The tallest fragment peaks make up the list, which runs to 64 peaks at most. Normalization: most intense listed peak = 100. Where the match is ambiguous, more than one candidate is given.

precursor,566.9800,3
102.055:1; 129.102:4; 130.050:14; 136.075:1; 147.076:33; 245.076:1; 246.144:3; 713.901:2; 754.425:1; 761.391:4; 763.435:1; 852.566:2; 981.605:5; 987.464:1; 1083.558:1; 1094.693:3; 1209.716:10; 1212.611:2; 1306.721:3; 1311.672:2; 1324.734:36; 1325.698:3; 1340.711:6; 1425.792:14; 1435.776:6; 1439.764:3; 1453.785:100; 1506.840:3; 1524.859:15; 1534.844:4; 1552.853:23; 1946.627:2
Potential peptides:
- KIELRVLELDDEVQ | confident
Modifications: none
Formula: C74H127N19O26
Monoisotopic mass: 1697.9200 Da
Precursor mass error: -1.1 ppm
Share of listed intensity explained: 89%
Backbone bonds with an ion: 7 of 13
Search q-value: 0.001
Protein match: Apolipoprotein B (APOB, E1BNR0)
Protein positions: 4033-4046
Precursor neutral mass: 1697.918 Da
Peak labels: {"102.06": "E immonium", "130.05": "y_1-NH3", "147.08": "y_1", "245.08": "internal-DE", "246.14": "y_2", "852.57": "b_7", "981.61": "b_8", "1094.69": "b_9", "1209.72": "b_10", "1306.72": "b_11-H2O", "1311.67": "y_11-NH3", "1324.73": "b_11", "1425.79": "a_12", "1435.78": "b_12-H2O", "1453.79": "b_12", "1524.86": "a_13", "1534.84": "b_13-H2O", "1552.85": "b_13"}

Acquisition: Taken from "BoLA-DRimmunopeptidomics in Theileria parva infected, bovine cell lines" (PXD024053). The sample was prepared from Bos taurus. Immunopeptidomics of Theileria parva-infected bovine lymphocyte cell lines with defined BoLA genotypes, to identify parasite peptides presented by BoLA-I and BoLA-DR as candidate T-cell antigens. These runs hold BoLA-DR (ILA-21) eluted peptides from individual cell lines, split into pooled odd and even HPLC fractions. The analysis was done without digesting the sample with a protease.